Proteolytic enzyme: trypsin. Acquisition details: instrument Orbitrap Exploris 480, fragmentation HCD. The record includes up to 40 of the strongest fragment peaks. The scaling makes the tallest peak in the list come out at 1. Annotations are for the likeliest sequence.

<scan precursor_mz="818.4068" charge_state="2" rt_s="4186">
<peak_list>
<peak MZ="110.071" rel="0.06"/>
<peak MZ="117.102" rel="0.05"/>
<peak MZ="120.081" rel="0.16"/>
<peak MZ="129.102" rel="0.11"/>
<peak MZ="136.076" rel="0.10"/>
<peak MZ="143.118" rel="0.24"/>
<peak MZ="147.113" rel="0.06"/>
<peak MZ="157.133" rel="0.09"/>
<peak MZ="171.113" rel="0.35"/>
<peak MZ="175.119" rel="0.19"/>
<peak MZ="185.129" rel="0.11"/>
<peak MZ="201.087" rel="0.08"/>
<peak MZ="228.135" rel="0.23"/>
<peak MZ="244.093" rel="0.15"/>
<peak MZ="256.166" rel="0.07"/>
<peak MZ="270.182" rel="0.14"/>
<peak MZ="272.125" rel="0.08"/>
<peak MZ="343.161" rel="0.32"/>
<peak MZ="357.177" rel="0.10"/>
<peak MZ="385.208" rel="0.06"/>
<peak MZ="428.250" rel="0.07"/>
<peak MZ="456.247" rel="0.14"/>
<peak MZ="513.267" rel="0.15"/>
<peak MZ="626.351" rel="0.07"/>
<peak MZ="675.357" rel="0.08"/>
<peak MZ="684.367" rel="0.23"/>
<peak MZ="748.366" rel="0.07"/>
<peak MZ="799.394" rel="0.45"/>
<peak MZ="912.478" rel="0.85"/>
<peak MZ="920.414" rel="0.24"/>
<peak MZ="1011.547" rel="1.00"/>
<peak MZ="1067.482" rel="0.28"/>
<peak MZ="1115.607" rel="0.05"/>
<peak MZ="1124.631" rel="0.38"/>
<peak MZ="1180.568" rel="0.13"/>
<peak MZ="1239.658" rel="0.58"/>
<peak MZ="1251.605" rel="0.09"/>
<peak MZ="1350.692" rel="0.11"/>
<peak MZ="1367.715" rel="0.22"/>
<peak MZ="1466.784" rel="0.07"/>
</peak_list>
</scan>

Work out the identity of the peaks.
{"175.119": "y1", "748.366": "y6", "920.414": "y8", "1067.482": "y9", "1180.568": "y10", "1251.605": "y11", "185.129": "b2", "256.166": "b3", "385.208": "b4", "456.247": "b5", "157.133": "a2", "428.250": "a5", "272.125": "internal AEA", "120.081": "imm(F)"}

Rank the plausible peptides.
ALAEALFGDEEAMIR (99%)

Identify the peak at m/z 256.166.
Ion b3 is the peak at m/z 256.166: the first 3 residues (ALA), charge 1+.

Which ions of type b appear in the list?
b2, b3, b4 and b5.

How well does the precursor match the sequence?
+1.0 ppm, based on a calculated m/z of 818.4060.